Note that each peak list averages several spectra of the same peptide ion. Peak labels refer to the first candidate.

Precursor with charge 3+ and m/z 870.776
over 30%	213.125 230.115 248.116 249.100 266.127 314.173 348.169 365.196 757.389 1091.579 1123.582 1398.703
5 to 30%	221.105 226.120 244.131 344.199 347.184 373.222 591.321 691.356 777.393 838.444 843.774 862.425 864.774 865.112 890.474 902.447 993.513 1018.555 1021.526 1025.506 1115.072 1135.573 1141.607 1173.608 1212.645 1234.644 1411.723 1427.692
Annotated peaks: 248.116 = b2-H2O | 249.100 = b2-NH3 | 266.127 = b2 | 344.199 = PVF internal | 347.184 = b3-H2O | 348.169 = b3-NH3 | 365.196 = b3 | 373.222 = y3 | 591.321 = y5 | 691.356 = b6-NH3 | 777.393 = y7 | 864.774 = parent-H2O^3 | 865.112 = parent-NH3^3 | 890.474 = y8 | 902.447 = y16^2 | 993.513 = y18-CH4SO^2 | 1018.555 = y9 | 1025.506 = y18^2 | 1091.579 = y20-CH4SO^2 | 1115.072 = y20-NH3^2 | 1123.582 = y20^2 | 1135.573 = b10-NH3 | 1212.645 = y11 | 1398.703 = b12
Match: QHVPVFVTDEM(ox)VGHKLGEFAPTR
ID confidence: high, 90%
Modifications: oxidation on M11; Chemical formula: C117H180N32O34S; Theoretical neutral mass: 2609.3060 Da; Intensity explained: 63%; Bonds covered: 10 of 22; Residues whose order the peaks leave open: Q1-H2, P4-V5, F6-V7, T8-V12, G13-H14, G17-E18, F19-A20, P21-R23

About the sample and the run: The sample was sourced from Escherichia coli. The technique used to fragment the peptides was HCD.